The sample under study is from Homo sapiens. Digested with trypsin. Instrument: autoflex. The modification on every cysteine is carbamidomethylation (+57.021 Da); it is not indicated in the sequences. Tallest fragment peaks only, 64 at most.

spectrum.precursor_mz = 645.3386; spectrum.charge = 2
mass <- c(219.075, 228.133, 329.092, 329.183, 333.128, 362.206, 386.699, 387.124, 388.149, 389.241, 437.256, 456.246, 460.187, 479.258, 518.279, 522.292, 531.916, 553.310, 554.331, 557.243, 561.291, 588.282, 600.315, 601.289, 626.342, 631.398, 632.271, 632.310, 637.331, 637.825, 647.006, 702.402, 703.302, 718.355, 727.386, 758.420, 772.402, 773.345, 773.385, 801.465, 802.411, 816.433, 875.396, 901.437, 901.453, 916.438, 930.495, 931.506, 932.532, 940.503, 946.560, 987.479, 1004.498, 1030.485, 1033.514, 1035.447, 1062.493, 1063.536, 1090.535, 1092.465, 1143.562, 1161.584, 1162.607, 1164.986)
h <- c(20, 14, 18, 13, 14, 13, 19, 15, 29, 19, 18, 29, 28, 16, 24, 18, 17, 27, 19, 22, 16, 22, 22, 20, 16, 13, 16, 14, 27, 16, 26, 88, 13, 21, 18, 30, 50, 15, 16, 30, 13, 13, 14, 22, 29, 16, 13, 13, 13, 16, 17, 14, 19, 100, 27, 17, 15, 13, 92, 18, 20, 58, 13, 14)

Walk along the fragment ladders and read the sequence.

From precursor m/z 645.3386 and charge 2+, the neutral mass comes to 1288.663 Da.

Reading from the C-terminal end, the y series starts at water plus a proton (19.018):
y 389.241: +370.223 = unidentified residues
y 518.279: +129.038 = E
y 702.402: +184.123 = possibly A + L/I (order not shown)
y 801.465: +99.063 = V
y 1090.535: +289.070 = possibly C(+57.02) + E (order not shown)
y 1161.584: +71.049 = A
From the end of the y ladder to the whole peptide (MH+): 128.09 = K

b series, read from the N-terminus, starting from a proton (1.007):
b 588.282: +587.275 = unidentified residues
b 772.402: +184.120 = possibly A + L/I (order not shown)
b 901.437: +129.035 = E
b 1030.485: +129.048 = E
b 1143.562: +113.077 = L/I
Subtracting water and the last b ion from MH+: 128.10 = K

From these steps alone: KA{289.070}V{184.120}EELK. I and L are not distinguished.

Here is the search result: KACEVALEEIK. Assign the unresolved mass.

C(+57.02)E weighs 289.073, for the gap of 289.070.
AL weighs 184.121, for the gap of 184.120.
Whole peptide: calculated 1288.670 Da, measured 1288.663.

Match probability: 99%
Marked peaks:
m/z 386.699: b7^2+
m/z 389.241: y3
m/z 460.187: internal-ACEV
m/z 518.279: y4
m/z 588.282: b5
m/z 702.402: y6
m/z 772.402: b7
m/z 801.465: y7
m/z 901.437: b8
m/z 1030.485: b9
m/z 1090.535: y9
m/z 1143.562: b10
m/z 1161.584: y10